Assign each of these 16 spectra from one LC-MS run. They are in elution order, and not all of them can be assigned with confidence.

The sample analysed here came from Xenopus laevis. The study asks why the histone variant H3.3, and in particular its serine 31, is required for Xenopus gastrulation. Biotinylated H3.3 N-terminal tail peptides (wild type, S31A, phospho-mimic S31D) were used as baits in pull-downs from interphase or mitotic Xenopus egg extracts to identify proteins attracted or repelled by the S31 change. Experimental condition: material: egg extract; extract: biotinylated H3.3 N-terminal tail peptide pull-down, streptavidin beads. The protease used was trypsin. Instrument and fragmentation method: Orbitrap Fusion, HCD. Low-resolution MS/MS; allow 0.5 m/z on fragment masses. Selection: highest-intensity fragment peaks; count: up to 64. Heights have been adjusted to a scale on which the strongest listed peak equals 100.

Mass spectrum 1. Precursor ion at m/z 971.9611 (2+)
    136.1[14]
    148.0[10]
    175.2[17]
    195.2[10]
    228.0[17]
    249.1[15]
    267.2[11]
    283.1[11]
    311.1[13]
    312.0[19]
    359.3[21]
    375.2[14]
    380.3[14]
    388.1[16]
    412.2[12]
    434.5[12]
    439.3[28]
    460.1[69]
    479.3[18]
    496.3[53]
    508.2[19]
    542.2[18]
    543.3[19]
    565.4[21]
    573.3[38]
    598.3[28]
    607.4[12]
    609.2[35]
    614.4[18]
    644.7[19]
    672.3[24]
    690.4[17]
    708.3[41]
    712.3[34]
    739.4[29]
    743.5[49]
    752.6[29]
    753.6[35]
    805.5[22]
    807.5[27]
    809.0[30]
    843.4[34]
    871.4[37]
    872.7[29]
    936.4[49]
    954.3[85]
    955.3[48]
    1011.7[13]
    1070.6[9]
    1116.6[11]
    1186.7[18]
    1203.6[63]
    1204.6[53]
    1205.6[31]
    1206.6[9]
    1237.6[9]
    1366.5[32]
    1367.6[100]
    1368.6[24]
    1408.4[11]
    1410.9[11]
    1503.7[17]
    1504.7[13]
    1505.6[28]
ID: FYQHYSEDTQQQIVR selected as M+1, confident
PTMs: none | Species: Xenopus laevis
Interpreted peaks: 136.1 (Y immonium), 175.2 (y1), 283.1 (a2), 311.1 (b2), 439.3 (b3), 739.4 (b5), 752.6 (y12²⁺), 753.6 (y6-H2O), 872.7 (y7), 1070.6 (b8), 1116.6 (y9), 1203.6 (y10), 1204.6 (y10 iso1), 1366.5 (y11), 1503.7 (y12), 1504.7 (y12 iso1)

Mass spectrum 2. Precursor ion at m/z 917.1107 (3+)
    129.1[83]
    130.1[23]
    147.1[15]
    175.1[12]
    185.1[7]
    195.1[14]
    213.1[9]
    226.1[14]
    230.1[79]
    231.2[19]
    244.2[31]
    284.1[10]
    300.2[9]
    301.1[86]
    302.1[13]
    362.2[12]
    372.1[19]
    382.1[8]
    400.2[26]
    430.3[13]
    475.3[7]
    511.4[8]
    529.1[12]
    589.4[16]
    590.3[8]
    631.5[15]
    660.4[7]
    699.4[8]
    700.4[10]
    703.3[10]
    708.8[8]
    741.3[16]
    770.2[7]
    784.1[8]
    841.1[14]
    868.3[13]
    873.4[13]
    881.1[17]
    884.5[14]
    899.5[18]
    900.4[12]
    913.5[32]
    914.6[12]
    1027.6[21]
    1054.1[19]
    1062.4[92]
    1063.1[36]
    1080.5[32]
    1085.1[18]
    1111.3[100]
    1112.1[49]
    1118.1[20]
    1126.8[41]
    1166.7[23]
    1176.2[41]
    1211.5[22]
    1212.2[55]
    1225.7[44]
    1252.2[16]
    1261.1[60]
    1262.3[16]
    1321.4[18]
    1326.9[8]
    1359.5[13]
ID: TQAVEPQSSHSFLKES[Phospho]PVQGGLQSK, fairly confident
PTMs: phosphorylation on S16 | Error: -0.6 ppm
Interpreted peaks: 129.1 (y1-H2O), 147.1 (y1), 213.1 (b2-NH3), 230.1 (b2), 284.1 (b3-NH3), 301.1 (b3), 362.2 (y3), 382.1 (b4-H2O), 400.2 (b4), 475.3 (y4), 589.4 (y6), 590.3 (y6 iso1), 699.4 (y7-H2O), 700.4 (y7-NH3), 741.3 (y20³⁺), 784.1 (y21³⁺), 841.1 (y23³⁺), 884.5 (precursor-H3PO4³⁺), 913.5 (y9), 914.6 (y9 iso1), 1062.4 (y19²⁺ or y20-H3PO4²⁺), 1080.5 (y10), 1111.3 (y20²⁺), 1126.8 (y21-H3PO4²⁺), 1166.7 (y21-H2O²⁺), 1211.5 (y23-H3PO4²⁺), 1261.1 (y23²⁺)

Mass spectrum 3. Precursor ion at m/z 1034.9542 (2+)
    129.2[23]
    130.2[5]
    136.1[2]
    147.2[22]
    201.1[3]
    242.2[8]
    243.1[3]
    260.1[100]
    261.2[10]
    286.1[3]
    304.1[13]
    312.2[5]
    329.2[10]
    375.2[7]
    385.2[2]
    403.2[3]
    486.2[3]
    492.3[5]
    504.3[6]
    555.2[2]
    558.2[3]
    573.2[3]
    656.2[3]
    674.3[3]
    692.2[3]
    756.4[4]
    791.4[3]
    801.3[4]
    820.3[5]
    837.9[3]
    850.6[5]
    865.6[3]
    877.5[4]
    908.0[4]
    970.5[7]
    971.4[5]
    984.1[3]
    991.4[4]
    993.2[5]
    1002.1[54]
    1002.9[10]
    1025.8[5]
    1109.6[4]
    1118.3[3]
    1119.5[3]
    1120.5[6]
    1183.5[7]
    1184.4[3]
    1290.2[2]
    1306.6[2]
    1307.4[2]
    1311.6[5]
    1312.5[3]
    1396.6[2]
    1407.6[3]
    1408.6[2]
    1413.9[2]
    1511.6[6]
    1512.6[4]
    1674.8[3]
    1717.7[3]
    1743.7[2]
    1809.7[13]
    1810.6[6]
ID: TSDVTSTKGNEFEDYC[Dioxidation]LK, fairly confident
PTMs: dioxidation on C16 | Error: -0.2 ppm
Interpreted peaks: 129.2 (y1-H2O), 136.1 (Y immonium), 147.2 (y1), 242.2 (y2-H2O), 260.1 (y2), 286.1 (b3-H2O), 304.1 (b3), 375.2 (a4), 385.2 (b4-H2O), 403.2 (b4), 486.2 (b5-H2O), 504.3 (b5), 558.2 (y4), 573.2 (b6-H2O), 656.2 (y5-NH3), 674.3 (b7-H2O), 692.2 (b7), 820.3 (b8), 991.4 (b10), 1120.5 (b11), 1396.6 (b13), 1511.6 (b14), 1512.6 (b14 iso1), 1674.8 (b15), 1809.7 (b16), 1810.6 (b16 iso1)

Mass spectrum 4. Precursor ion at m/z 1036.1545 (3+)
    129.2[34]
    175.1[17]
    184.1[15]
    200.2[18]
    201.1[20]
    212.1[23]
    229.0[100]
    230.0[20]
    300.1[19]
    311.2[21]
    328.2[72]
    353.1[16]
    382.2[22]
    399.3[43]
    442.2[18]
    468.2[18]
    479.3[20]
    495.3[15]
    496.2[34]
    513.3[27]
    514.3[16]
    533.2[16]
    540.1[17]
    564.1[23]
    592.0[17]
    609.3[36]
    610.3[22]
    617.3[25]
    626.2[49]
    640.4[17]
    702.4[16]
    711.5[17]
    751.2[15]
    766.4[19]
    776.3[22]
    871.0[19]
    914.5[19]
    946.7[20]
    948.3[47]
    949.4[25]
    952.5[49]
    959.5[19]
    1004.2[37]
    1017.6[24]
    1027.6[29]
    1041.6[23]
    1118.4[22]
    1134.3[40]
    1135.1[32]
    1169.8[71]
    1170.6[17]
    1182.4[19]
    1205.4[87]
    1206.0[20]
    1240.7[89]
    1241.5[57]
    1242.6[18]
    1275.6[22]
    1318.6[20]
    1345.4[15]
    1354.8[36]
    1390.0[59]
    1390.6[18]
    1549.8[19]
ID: NNVANIAAASVSGTESATEEQLGDNEKEEK selected as M+1, fairly confident
PTMs: none | Species: Xenopus laevis
Interpreted peaks: 129.2 (y1-H2O), 201.1 (a2), 212.1 (b2-NH3), 229.0 (b2), 300.1 (a3), 311.2 (b3-NH3), 328.2 (b3), 382.2 (b4-NH3), 399.3 (b4), 495.3 (b5-H2O), 496.2 (b5-NH3), 513.3 (b5), 533.2 (y4), 609.3 (b6-NH3), 626.2 (b6), 776.3 (y6), 948.3 (y8), 949.4 (y8 iso1), 1134.3 (y21²⁺), 1169.8 (y22²⁺), 1205.4 (y23²⁺), 1240.7 (y24²⁺), 1318.6 (y11), 1390.0 (y27²⁺)

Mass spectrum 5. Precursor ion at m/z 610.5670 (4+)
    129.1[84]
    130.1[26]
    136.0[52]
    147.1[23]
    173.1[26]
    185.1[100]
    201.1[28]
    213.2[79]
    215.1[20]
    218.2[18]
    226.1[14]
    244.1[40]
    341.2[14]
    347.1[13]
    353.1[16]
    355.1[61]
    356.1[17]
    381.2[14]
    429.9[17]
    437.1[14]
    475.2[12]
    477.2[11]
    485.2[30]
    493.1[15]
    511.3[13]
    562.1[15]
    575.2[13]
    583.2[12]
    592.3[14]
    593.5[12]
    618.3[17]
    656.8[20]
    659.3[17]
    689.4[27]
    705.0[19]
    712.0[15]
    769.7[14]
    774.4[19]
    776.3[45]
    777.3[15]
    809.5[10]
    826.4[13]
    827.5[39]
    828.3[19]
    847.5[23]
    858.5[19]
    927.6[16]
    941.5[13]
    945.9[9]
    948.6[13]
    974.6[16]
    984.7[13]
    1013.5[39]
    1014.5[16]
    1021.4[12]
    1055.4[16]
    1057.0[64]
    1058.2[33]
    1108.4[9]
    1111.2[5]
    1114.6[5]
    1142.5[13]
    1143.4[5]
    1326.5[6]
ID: IVISGDSDIDHDEALAQAIKEAK selected as M+1, confident
PTMs: none
Interpreted peaks: 129.1 (y1-H2O), 147.1 (y1), 185.1 (a2), 201.1 (y2-NH3), 213.2 (b2), 218.2 (y2), 347.1 (y3), 429.9 (y12³⁺ or y8²⁺), 475.2 (y4), 659.3 (y6), 826.4 (b16²⁺ or y15²⁺), 858.5 (y8), 927.6 (y17²⁺), 1013.5 (y19²⁺), 1057.0 (y20²⁺), 1111.2 (b21²⁺)

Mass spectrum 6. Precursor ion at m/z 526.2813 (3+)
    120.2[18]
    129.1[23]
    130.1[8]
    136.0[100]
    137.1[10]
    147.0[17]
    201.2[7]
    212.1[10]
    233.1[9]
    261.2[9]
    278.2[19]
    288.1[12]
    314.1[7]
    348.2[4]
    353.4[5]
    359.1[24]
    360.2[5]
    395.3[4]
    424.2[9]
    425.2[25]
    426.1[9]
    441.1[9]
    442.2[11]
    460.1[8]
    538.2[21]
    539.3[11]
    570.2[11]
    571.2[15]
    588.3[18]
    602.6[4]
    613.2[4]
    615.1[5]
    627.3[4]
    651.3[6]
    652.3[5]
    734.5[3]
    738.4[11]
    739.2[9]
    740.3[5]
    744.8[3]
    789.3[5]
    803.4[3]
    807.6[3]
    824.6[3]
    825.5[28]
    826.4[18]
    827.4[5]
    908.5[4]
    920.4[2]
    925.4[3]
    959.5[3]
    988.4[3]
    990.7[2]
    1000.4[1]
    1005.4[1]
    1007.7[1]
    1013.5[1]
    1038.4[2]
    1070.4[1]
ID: KTPNFYSSILFMK selected as M+1, confident
PTMs: none
Interpreted peaks: 120.2 (F immonium), 129.1 (y1-H2O), 136.0 (Y immonium), 147.0 (y1), 212.1 (b2-H2O), 278.2 (y2), 424.2 (b4-NH3), 425.2 (y3), 426.1 (y3 iso1), 441.1 (b4), 538.2 (y4), 570.2 (b5-H2O), 571.2 (b5-NH3), 588.3 (b5), 651.3 (y5), 738.4 (y6), 825.5 (y7), 826.4 (y7 iso1), 908.5 (b8-NH3), 925.4 (b8), 988.4 (y8), 1038.4 (b9)

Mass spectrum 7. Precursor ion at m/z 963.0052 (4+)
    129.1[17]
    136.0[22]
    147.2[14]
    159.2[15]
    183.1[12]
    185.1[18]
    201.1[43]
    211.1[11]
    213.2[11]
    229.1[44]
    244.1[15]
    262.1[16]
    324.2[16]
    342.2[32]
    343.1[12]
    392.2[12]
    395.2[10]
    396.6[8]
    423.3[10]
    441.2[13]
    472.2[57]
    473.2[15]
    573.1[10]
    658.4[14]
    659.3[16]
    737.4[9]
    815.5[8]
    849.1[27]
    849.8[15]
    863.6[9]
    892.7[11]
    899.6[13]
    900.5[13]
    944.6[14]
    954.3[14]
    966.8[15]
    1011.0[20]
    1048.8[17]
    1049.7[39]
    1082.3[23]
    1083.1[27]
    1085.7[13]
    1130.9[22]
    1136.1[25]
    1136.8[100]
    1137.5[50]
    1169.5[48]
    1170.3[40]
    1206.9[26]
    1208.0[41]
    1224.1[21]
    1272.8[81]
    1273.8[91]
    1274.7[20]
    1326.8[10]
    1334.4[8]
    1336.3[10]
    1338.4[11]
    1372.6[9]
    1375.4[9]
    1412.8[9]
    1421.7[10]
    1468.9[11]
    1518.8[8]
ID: EVIVYVDDQNKPPLGEGLNRPAQVTLDEVWPIDK selected as M+2, fairly confident
PTMs: none | Species: Xenopus laevis
Interpreted peaks: 129.1 (y1-H2O), 136.0 (Y immonium), 147.2 (y1), 159.2 (W immonium), 201.1 (a2), 211.1 (b2-H2O), 229.1 (b2), 244.1 (y2-H2O), 262.1 (y2), 324.2 (b3-H2O), 342.2 (b3), 423.3 (b4-H2O), 441.2 (b4), 472.2 (y4), 473.2 (y4 iso1), 658.4 (y5), 849.1 (y23³⁺), 1169.5 (y31³⁺), 1224.1 (y22²⁺), 1272.8 (y23²⁺)

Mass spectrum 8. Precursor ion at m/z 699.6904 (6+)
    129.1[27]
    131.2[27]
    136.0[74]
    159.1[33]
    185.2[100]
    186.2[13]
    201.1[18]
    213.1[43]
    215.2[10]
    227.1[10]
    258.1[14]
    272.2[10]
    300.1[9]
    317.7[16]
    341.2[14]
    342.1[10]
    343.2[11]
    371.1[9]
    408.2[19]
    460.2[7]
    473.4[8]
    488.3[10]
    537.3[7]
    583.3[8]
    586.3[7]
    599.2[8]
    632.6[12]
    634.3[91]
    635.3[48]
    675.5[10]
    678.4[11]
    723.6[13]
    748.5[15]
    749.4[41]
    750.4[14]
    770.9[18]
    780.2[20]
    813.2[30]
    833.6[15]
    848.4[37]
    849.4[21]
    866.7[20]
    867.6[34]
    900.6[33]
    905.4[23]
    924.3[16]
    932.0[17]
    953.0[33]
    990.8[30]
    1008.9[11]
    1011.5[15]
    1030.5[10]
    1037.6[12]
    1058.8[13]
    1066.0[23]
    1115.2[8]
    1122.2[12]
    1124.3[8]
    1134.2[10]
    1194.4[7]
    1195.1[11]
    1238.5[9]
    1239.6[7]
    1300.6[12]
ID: VLSAVGDAIDHLDNVKGSLHDLSELHAFNLYVDPENFK selected as M+1, fairly confident
PTMs: none | Species: Xenopus laevis
Interpreted peaks: 129.1 (y1-H2O), 136.0 (Y immonium), 185.2 (a2), 213.1 (b2), 272.2 (a3), 300.1 (b3), 317.7 (y5²⁺), 343.2 (a4), 371.1 (b4), 408.2 (y3), 537.3 (y4), 634.3 (y5), 635.3 (y5 iso1), 749.4 (y6), 750.4 (y6 iso1), 848.4 (y7), 849.4 (y7 iso1), 867.6 (b25³⁺), 953.0 (b19²⁺), 1011.5 (y8), 1238.5 (y10), 1239.6 (y10 iso1), 1300.6 (b25²⁺ or b36³⁺)

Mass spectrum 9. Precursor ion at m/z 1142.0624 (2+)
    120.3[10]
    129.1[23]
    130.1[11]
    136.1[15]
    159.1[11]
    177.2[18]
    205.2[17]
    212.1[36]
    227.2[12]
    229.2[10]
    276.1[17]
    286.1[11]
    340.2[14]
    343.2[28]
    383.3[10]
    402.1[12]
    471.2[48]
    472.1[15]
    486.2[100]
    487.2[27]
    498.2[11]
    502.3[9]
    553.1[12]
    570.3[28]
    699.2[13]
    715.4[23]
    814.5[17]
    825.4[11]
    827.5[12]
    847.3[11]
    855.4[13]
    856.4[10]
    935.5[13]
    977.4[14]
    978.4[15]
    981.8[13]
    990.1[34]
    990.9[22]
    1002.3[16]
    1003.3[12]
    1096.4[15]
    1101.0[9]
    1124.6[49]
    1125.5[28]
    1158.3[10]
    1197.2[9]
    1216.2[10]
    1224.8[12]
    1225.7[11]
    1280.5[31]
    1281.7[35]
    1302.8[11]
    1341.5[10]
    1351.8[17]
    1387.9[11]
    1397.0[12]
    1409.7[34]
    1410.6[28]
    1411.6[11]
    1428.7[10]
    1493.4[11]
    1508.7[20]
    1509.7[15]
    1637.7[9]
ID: GFVPNMQVEGVFYVNDPLEK selected as M+1, confident
PTMs: none | Species: Xenopus laevis
Interpreted peaks: 120.3 (F immonium), 129.1 (y1-H2O), 136.1 (Y immonium), 177.2 (a2), 205.2 (b2), 276.1 (y2 or a3), 286.1 (b3-H2O), 383.3 (b4-H2O), 486.2 (y4), 498.2 (b5-NH3), 715.4 (y6), 814.5 (y7), 855.4 (b8-H2O), 977.4 (y8), 990.1 (y17²⁺), 1002.3 (b9), 1003.3 (b9 iso1), 1124.6 (y9), 1125.5 (y9 iso1), 1280.5 (y11), 1409.7 (y12), 1410.6 (y12 iso1), 1508.7 (y13), 1509.7 (y13 iso1)

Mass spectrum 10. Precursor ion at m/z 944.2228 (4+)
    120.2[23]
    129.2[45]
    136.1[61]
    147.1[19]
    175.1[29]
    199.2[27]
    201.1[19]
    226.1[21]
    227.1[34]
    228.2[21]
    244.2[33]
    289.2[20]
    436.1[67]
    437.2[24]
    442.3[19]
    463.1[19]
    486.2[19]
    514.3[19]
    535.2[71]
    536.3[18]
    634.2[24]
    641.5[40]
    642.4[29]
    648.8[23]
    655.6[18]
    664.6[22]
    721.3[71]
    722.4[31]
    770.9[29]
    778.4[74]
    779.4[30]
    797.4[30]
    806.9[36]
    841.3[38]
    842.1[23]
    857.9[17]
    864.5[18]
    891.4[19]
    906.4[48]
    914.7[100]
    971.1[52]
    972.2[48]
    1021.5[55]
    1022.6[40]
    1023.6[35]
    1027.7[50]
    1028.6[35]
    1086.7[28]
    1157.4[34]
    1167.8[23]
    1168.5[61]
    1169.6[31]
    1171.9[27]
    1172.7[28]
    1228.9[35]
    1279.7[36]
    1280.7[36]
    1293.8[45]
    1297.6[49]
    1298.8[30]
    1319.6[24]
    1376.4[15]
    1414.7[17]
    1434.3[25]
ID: EVGRKPPSFGDASIVASELLNSGYEFDQGSVVFNR selected as M+2, confident
PTMs: none
Interpreted peaks: 136.1 (Y immonium), 175.1 (y1), 201.1 (a2), 289.2 (y2), 436.1 (y3), 437.2 (y3 iso1), 442.3 (b4), 535.2 (y4), 536.3 (y4 iso1), 634.2 (y5), 664.6 (b13²⁺), 721.3 (y6), 722.4 (y6 iso1), 770.9 (b15²⁺), 778.4 (y7), 779.4 (y7 iso1), 806.9 (b16²⁺), 906.4 (y8), 914.7 (b18²⁺), 971.1 (b19²⁺), 1021.5 (y9), 1022.6 (y9 iso1), 1027.7 (b20²⁺), 1168.5 (y10), 1169.6 (y10 iso1), 1293.8 (b25-H2O²⁺), 1297.6 (y11), 1376.4 (b26²⁺)

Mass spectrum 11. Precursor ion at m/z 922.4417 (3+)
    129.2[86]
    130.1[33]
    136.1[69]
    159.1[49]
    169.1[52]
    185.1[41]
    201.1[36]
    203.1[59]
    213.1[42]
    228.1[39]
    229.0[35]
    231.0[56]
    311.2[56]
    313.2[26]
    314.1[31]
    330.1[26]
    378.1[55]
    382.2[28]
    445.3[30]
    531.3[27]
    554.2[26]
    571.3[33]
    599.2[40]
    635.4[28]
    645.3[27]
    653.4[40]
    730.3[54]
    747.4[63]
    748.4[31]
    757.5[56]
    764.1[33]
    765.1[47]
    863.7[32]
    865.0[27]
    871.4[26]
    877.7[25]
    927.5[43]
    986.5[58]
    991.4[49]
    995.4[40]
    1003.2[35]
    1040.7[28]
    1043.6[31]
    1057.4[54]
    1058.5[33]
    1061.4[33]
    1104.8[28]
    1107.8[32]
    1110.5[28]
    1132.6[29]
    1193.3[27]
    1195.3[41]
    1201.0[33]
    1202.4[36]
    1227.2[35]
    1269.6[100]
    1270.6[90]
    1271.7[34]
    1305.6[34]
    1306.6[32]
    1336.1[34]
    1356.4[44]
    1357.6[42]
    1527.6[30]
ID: MVM[Oxidation]PAWFDLMGLSPDAPEDEAGIKK selected as M+1, leaning; else MVMPAWFDLM[Oxidation]GLSPDAPEDEAGIKK selected as M+1, doubtful
Interpreted peaks, assuming the first: 159.1 (W immonium), 203.1 (a2), 231.0 (b2), 378.1 (b3), 445.3 (y4), 554.2 (b9²⁺), 635.4 (y12²⁺), 645.3 (y6), 764.1 (y15²⁺), 871.4 (y8-H2O), 986.5 (y9), 1003.2 (b18²⁺), 1057.4 (y10), 1058.5 (y10 iso1), 1269.6 (y12), 1270.6 (y12 iso1)

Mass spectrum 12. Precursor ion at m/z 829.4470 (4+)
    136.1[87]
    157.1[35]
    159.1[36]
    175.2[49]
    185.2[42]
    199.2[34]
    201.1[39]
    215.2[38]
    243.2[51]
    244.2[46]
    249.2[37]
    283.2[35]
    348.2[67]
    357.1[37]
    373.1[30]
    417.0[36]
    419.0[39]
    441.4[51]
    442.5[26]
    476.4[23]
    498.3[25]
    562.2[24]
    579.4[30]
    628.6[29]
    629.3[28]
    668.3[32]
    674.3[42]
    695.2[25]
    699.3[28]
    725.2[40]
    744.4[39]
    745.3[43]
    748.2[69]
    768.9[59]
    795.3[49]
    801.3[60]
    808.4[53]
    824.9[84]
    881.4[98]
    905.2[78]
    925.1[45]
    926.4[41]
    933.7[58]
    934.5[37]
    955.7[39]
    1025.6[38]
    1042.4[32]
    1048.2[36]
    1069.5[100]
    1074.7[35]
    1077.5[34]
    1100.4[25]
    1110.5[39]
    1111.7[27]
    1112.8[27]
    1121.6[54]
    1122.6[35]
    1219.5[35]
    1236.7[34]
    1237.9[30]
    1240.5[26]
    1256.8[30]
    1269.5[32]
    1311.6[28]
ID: LENFVKDLINNGHAATQLVNQLHDVILER selected as M+1, fairly confident
PTMs: none | Species: Xenopus laevis
Interpreted peaks: 157.1 (y1-H2O), 175.2 (y1), 215.2 (a2), 243.2 (b2), 357.1 (b3), 373.1 (y6²⁺), 476.4 (a4), 562.2 (y9²⁺), 744.4 (y6), 748.2 (y20³⁺ or b13²⁺), 824.9 (precursor-H2O⁴⁺), 881.4 (y7), 933.7 (b17²⁺), 1112.8 (y20-H2O²⁺), 1121.6 (y20²⁺), 1236.7 (y10), 1237.9 (y10 iso1)

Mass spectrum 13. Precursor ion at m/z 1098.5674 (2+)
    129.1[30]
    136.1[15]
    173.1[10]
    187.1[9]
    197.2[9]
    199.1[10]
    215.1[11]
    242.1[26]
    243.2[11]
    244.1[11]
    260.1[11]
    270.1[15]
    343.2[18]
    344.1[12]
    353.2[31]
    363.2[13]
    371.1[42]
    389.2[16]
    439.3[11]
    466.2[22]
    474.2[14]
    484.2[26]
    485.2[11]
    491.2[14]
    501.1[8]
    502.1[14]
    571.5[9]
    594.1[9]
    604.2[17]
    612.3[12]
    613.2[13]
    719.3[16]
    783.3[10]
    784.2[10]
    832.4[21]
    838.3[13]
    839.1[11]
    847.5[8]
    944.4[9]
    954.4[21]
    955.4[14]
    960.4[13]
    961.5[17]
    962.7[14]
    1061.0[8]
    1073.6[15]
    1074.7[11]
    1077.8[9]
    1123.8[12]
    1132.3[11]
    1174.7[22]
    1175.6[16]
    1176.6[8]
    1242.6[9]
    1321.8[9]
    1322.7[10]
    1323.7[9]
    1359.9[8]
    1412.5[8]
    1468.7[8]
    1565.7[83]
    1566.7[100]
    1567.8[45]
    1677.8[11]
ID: ESATLQPFFTLQLDIQSEK selected as M+1, confident
PTMs: none
Interpreted peaks: 129.1 (y1-H2O), 199.1 (b2-H2O), 260.1 (a3), 270.1 (b3-H2O), 363.2 (y3), 371.1 (b4-H2O), 389.2 (b4), 474.2 (a5 or y4-NH3), 484.2 (b5-H2O), 485.2 (b5-H2O iso1), 491.2 (y4), 502.1 (b5), 604.2 (y5), 612.3 (b6-H2O), 613.2 (b6-NH3), 719.3 (y6), 783.3 (y13²⁺), 832.4 (y7), 847.5 (y14²⁺), 954.4 (y16²⁺), 960.4 (y8), 1073.6 (y9), 1074.7 (y9 iso1), 1174.7 (y10), 1175.6 (y10 iso1), 1321.8 (y11), 1468.7 (y12), 1565.7 (y13), 1566.7 (y13 iso1)

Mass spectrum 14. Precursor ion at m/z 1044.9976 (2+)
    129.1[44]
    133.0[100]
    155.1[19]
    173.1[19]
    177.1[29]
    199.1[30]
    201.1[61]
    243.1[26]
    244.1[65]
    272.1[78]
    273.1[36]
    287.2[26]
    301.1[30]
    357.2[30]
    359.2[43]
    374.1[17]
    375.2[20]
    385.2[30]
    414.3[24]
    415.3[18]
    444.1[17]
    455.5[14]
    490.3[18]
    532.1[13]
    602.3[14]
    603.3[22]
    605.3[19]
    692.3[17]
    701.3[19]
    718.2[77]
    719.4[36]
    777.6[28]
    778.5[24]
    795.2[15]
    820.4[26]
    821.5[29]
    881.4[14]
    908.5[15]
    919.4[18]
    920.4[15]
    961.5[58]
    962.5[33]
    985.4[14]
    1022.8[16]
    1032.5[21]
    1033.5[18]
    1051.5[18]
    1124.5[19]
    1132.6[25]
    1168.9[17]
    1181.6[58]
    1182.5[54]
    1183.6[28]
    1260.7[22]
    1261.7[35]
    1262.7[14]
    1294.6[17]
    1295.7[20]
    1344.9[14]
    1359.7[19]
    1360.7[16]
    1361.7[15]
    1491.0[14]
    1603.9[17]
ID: AEAIYDMIGYPNFIMDPK selected as M+1, confident
PTMs: none
Interpreted peaks: 129.1 (y1-H2O), 173.1 (a2), 201.1 (b2), 244.1 (y2 or a3), 272.1 (b3), 357.2 (a4), 359.2 (y3), 385.2 (b4), 490.3 (y4), 603.3 (y5), 961.5 (y8), 962.5 (y8 iso1), 1124.5 (y9), 1181.6 (y10), 1182.5 (y10 iso1), 1294.6 (y11)

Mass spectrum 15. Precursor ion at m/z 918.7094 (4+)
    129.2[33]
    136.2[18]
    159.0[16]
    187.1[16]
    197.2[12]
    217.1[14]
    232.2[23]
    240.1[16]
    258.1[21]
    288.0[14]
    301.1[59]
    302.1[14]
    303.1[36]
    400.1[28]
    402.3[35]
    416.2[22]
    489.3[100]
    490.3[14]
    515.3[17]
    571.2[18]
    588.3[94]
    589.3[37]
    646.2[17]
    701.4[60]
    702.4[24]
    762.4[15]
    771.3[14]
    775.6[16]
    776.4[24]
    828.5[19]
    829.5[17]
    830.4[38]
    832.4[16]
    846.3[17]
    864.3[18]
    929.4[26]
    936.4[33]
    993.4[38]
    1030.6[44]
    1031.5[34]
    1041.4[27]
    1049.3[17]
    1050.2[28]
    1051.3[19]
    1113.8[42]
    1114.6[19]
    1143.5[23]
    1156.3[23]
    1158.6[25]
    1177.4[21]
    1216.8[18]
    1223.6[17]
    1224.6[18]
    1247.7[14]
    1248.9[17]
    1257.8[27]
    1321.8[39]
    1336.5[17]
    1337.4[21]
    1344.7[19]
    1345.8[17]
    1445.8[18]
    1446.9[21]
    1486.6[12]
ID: YHVDMSLTEFIEKYNNIQTGEQLSEIVSVAGR selected as M+1, fairly confident
PTMs: none
Interpreted peaks: 232.2 (y2), 258.1 (b4²⁺), 301.1 (b2), 303.1 (y3), 400.1 (b3), 402.3 (y4), 489.3 (y5), 490.3 (y5 iso1), 515.3 (b4), 571.2 (y6-NH3), 588.3 (y6), 589.3 (y6 iso1), 646.2 (b5), 701.4 (y7), 702.4 (y7 iso1), 776.4 (b19³⁺), 830.4 (y8), 846.3 (b7), 929.4 (b8-H2O), 936.4 (b15²⁺), 993.4 (b16²⁺), 1030.6 (y10), 1031.5 (y10 iso1), 1113.8 (b18²⁺), 1158.6 (y11), 1223.6 (b10), 1224.6 (y22²⁺), 1336.5 (b11), 1344.7 (y13), 1345.8 (y13 iso1), 1445.8 (y14)

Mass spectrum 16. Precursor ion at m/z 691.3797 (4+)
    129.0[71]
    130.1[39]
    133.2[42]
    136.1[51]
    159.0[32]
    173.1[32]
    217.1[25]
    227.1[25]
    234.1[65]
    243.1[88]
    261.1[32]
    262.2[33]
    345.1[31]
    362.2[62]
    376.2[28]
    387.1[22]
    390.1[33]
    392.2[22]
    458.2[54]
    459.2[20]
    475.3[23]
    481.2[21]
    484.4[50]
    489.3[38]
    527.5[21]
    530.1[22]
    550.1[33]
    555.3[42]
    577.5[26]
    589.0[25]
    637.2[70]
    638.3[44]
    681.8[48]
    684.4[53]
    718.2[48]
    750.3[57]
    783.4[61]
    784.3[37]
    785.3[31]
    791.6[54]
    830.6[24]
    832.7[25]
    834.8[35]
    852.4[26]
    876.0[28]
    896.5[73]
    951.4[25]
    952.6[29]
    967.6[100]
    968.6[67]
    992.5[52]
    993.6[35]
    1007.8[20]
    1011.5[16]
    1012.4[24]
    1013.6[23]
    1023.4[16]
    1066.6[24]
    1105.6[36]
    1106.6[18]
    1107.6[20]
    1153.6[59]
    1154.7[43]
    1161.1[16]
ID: AGNFIGWLHIDGVNISVALVEHALSK selected as M+2, confident
PTMs: none
Interpreted peaks: 129.0 (b2), 159.0 (W immonium), 217.1 (y2-NH3), 234.1 (y2), 243.1 (b3), 390.1 (b4), 392.2 (y7²⁺), 475.3 (a5), 484.4 (y9²⁺), 555.3 (y5), 577.5 (y11²⁺), 589.0 (y17³⁺), 684.4 (y6), 783.4 (y7), 784.3 (y7 iso1), 896.5 (y8), 951.4 (y18²⁺), 967.6 (y9), 968.6 (y9 iso1), 1066.6 (y10), 1153.6 (y11), 1154.7 (y11 iso1)